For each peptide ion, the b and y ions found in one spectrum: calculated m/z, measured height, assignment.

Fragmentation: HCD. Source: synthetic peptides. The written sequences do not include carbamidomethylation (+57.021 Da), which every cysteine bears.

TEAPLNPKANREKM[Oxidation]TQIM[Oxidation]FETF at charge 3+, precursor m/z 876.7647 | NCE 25
166.086, int 24 "y1"
231.098, int 100 "b2"
267.134, int 67 "y2"
302.135, int 47 "b3"
396.177, int 7 "y3"
399.187, int 2 "b4"
512.271, int 4 "b5"
543.245, int 4 "y4"
626.314, int 9 "b6"
690.280, int 4 "y5"
723.367, int 2 "b7"
725.394, int 2 "b13^2"
849.436, int 11 "b15^2"
913.465, int 11 "b16^2"
970.007, int 27 "b17^2"
1001.990, int 31 "y16^2"
1043.525, int 29 "b18^2"
1059.011, int 16 "y17^2"
1115.553, int 7 "y18^2"
1117.059, int 27 "b19^2"
1164.080, int 56 "y19^2"
1181.580, int 49 "b20^2"
1199.598, int 36 "y20^2"
1232.104, int 7 "b21^2"

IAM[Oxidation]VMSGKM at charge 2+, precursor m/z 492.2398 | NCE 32
150.058, int 29 "y1"
185.128, int 98 "b2"
278.153, int 19 "y2"
332.164, int 49 "b3"
335.175, int 22 "y3"
400.179, int 13 "y7^2"
422.207, int 63 "y4"
431.232, int 8 "b4"
435.698, int 5 "y8^2"
553.247, int 86 "y5"
652.316, int 79 "y6"
799.351, int 100 "y7"
870.388, int 97 "y8"

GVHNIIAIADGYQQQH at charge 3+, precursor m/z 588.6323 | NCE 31
156.077, int 84 "y1"
157.097, int 1 "b2"
270.630, int 5 "y4^2"
284.135, int 12 "y2"
294.156, int 6 "b3"
317.687, int 3 "b6^2"
352.162, int 4 "y5^2"
353.206, int 10 "b7^2"
408.199, int 19 "b4"
409.748, int 7 "b8^2"
412.194, int 14 "y3"
438.186, int 3 "y7^2"
521.283, int 36 "b5"
540.253, int 21 "y4"
634.367, int 27 "b6"
703.316, int 12 "y5"
705.404, int 100 "b7"
760.337, int 28 "y6"
818.488, int 22 "b8"
875.364, int 32 "y7"
889.525, int 3 "b9"
946.401, int 25 "y8"
1004.552, int 3 "b10"
1059.485, int 3 "y9"
1061.574, int 4 "b11"

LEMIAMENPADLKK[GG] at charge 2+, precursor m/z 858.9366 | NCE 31
243.134, int 100 "b2"
261.156, int 22 "y1"
374.174, int 69 "b3"
389.251, int 35 "y2"
487.258, int 12 "b4"
502.335, int 31 "y3"
558.296, int 13 "b5"
580.292, int 4 "y9^2"
615.811, int 2 "y10^2"
617.362, int 13 "y4"
672.353, int 2 "y11^2"
688.399, int 5 "y5"
689.336, int 5 "b6"
737.873, int 3 "y12^2"
785.452, int 68 "y6"
802.395, int 2 "y13^2"
818.379, int 4 "b7"
899.495, int 31 "y7"
932.422, int 2 "b8"
1028.537, int 29 "y8"
1159.578, int 35 "y9"
1215.538, int 1 "b11"
1230.615, int 50 "y10"
1343.699, int 9 "y11"
1474.739, int 5 "y12"